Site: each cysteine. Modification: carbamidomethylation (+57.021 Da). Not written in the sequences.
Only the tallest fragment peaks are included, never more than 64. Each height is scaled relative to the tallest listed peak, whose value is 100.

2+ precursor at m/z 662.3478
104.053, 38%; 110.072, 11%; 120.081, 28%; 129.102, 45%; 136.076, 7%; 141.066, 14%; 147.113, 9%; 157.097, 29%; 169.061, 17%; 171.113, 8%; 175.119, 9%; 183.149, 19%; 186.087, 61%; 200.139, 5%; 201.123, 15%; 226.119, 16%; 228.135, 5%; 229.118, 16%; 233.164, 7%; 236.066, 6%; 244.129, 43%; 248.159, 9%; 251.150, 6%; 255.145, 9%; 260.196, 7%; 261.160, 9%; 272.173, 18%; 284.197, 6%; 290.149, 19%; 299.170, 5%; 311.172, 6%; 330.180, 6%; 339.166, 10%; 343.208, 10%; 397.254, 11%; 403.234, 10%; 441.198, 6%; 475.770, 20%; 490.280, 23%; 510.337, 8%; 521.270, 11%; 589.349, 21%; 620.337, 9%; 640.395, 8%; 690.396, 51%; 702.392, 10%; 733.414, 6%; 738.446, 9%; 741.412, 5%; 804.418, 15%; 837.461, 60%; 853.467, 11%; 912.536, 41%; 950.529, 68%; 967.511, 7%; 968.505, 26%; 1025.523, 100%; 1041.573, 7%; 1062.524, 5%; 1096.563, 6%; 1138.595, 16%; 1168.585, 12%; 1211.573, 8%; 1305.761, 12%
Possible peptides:
* ANLGMFTVFAPR, probability 99%
Mods: none | Formula: C61H94N16O15S | Monoisotopic mass: 1322.6805 Da | Matched intensity: 47% | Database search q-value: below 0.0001 | Measured neutral mass: 1322.681 Da | Residues the ladder does not order: A1-N2
Assigned peaks: 104.053 [imm M] | 120.081 [imm F] | 169.061 [b2-NH3] | 171.113 [internal LG] | 175.119 [y1] | 186.087 [b2] | 200.139 [internal NL-CO] | 201.123 [internal TV] | 228.135 [internal NL] | 255.145 [y2-NH3] | 272.173 [y2] | 299.170 [b3] | 339.166 [b4-NH3] | 343.208 [y3] | 490.280 [y4] | 589.349 [y5] | 690.396 [y6] | 837.461 [y7] | 968.505 [y8] | 1025.523 [y9] | 1138.595 [y10]

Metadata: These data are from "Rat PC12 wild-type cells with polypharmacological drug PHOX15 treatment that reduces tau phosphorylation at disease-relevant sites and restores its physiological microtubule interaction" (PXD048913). Taxon: Rattus norvegicus. The proteins were cleaved with trypsin. Analysis was carried out on Q Exactive.